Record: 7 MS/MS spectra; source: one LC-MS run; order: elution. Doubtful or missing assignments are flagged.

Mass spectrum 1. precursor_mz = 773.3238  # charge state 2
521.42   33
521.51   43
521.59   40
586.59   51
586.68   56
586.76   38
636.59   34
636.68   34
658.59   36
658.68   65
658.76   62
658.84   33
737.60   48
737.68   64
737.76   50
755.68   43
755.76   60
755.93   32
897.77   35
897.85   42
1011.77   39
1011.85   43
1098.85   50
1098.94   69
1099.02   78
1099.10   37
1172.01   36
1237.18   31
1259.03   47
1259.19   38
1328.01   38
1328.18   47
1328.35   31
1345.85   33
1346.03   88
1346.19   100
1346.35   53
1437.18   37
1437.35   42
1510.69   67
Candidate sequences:
  ISSC(+57.02)SNC(+57.02)TDFQAR, 0.90
Mods: carbamidomethylation on C4 and carbamidomethylation on C7; Precursor error: -1.1 ppm; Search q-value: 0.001; Protein match: Serine--tRNA ligase (serS, Q6MUG5)
Peaks accounted for:
* 1098.94 = y(9)
* 737.68 = y(6)
* 521.51 = y(4)
* 1011.85 = y(8)
* 897.85 = y(7)
* 636.68 = y(5)
* 1345.85 = y(11)

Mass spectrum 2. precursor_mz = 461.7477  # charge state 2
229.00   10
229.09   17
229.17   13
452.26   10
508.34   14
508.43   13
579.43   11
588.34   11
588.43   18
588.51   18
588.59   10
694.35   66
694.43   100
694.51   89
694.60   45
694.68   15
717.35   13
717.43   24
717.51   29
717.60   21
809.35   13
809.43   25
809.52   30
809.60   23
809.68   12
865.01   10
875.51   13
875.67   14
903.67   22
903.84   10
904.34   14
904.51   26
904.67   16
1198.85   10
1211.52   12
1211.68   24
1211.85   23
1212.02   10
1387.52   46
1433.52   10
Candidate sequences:
  LDDAFTIK, 0.85
Mods: none; Precursor error: +0.1 ppm; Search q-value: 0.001; Protein match: Glyceraldehyde-3-phosphate dehydrogenase (gap, A0AAE2EJ88)
Peaks accounted for:
* 694.43 = y(6)
* 809.52 = y(7)
* 229.09 = b(2)
* 508.34 = y(4)
* 579.43 = y(5)

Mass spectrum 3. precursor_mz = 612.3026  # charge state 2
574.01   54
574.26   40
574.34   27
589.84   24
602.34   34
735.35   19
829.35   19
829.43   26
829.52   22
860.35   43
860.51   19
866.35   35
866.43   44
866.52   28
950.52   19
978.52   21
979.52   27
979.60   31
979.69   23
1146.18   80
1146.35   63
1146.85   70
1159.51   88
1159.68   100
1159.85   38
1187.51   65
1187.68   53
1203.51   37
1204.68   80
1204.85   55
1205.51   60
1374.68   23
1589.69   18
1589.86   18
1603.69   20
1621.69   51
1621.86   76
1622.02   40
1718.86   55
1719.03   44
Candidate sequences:
  M(+15.99)PLSNELFEK, 0.55
Peaks accounted for:
* 866.43 = y(7)
* 979.60 = y(8)

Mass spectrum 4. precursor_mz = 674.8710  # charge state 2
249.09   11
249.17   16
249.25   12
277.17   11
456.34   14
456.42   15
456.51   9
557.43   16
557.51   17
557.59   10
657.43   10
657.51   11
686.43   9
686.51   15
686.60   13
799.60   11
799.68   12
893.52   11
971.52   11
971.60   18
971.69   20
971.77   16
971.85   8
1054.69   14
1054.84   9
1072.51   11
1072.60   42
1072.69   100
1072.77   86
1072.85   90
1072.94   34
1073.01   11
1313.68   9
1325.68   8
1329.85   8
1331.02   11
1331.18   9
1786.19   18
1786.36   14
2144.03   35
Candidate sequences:
  YITGDLETPVLK, 0.90
Mods: none; Precursor error: -0.8 ppm; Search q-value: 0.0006; Protein match: ABC transporter domain-containing protein (TS59_0030, A0AAE2EIN9)
Peaks accounted for:
* 1072.69 = y(10)
* 971.69 = y(9)
* 557.51 = y(5)
* 249.17 = a(2)
* 456.42 = y(4)
* 686.51 = y(6)
* 1054.69 = y(10)-H2O
* 799.68 = y(7)
* 277.17 = b(2)
* 893.52 = b(8)

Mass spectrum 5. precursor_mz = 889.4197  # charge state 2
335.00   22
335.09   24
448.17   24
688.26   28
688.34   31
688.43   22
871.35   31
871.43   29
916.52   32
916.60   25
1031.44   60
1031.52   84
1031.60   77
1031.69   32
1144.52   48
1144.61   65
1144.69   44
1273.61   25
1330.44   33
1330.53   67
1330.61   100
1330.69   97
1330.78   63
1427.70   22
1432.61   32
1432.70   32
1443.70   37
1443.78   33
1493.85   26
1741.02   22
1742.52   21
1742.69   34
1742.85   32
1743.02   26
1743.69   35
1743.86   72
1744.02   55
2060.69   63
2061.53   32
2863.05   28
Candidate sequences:
  (+57.02)-YNIGEIDDIDNLGNR, 0.60
Peaks accounted for:
* 1330.61 = y(12)
* 1031.52 = y(9)
* 1144.61 = y(10)
* 1443.70 = y(13)
* 1432.61 = b(12)
* 916.52 = y(8)
* 688.34 = y(6)
* 1273.61 = y(11)
* 335.09 = b(2)
* 448.17 = b(3)

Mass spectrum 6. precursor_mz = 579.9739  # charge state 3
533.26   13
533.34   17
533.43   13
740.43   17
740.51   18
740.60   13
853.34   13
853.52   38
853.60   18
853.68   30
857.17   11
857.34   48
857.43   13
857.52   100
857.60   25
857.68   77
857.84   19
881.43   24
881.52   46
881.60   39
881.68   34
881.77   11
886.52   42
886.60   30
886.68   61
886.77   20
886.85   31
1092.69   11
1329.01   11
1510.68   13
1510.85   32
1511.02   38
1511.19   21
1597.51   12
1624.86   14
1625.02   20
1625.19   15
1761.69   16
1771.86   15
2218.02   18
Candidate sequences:
  INFVHGNVPNIYTIH, 0.40
Peaks accounted for:
* 857.52 = y(7)
* 881.52 = b(8)
* 1511.02 = y(13)
* 1625.02 = y(14)
* 533.34 = y(4)
* 1092.69 = b(10)

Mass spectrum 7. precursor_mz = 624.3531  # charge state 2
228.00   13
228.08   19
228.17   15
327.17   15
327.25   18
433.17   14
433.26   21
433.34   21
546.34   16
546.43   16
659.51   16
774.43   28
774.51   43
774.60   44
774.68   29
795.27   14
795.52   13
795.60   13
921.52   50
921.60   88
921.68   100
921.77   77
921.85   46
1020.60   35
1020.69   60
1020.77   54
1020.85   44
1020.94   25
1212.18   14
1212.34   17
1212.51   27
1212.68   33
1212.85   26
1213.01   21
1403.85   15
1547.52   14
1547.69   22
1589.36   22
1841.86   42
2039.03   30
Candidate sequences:
  LNVFDLLNATK, 0.90
Mods: none; Precursor error: -0.4 ppm; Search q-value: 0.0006; Protein match: Large ribosomal subunit protein uL4 (rplD, P61065)
Peaks accounted for:
* 921.68 = y(8)
* 1020.69 = y(9)
* 774.60 = y(7)
* 433.34 = y(4)
* 228.08 = b(2)
* 327.25 = b(3)
* 546.43 = y(5)
* 659.51 = y(6)

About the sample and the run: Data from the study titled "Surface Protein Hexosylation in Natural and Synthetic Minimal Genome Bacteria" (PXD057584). The study covers Mycoplasmoides genitalium G37 and Mycoplasma mycoides subsp. capri str. GM12. Recorded for this sample: strain: JCVI-Syn3A; material: membrane-enriched cell fraction; genotype: synthetic minimal genome; medium: SP4 medium with 3 mg/mL maltose; time: stationary phase; extract: trypsin/Lys-C digest, C18 cleanup. The peptides come from proteins digested with trypsin. Spectra were acquired on LTQ Orbitrap Velos Pro. MS2 resolution: low (0.5 m/z tolerance).